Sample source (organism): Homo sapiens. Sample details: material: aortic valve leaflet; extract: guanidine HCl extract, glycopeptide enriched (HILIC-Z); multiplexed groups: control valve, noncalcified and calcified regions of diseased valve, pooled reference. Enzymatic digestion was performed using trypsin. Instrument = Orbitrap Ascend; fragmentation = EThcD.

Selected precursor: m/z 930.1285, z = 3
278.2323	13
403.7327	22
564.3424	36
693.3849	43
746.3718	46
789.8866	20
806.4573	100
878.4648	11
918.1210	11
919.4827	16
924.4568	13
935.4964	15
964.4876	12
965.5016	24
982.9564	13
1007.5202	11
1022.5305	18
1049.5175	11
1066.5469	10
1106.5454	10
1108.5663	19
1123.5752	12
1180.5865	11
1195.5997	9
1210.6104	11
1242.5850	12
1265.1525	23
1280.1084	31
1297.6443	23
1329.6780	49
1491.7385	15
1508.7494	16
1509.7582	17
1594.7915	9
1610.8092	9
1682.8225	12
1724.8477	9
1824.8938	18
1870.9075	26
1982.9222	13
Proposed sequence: [+304.2071]-GQGEQGSTGGTNISSTSEPK[+304.2071]EE, firm
Formula: C101[13C]14H188N28[15N]4O47
Monoisotopic mass: 2787.3656 Da
Mass error: -0.7 ppm
Matched intensity: 80%
Protein: Extracellular matrix protein 1 (ECM1, Q16610)
Location: 519-540
Identified fragments: 403.7327 -> y4++ | 564.3424 -> c3 | 693.3849 -> c4 | 806.4573 -> y4 | 878.4648 -> c6 | 919.4827 -> z5 | 924.4568 -> prec-NH3+++ | 935.4964 -> y5 | 964.4876 -> c7-H | 965.5016 -> c7 | 1007.5202 -> z6+H | 1022.5305 -> y6 | 1049.5175 -> b8 | 1066.5469 -> c8 | 1106.5454 -> b9 | 1108.5663 -> z7+H | 1123.5752 -> y7 | 1180.5865 -> c10 | 1195.5997 -> z8+H | 1210.6104 -> y8 | 1265.1525 -> c20++ | 1297.6443 -> y9 | 1329.6780 -> c21++ | 1491.7385 -> b13 | 1508.7494 -> c13 | 1509.7582 -> z11+H | 1594.7915 -> c14-H | 1610.8092 -> z12+H | 1724.8477 -> z14+H | 1824.8938 -> z15 | 1870.9075 -> c17 | 1982.9222 -> b18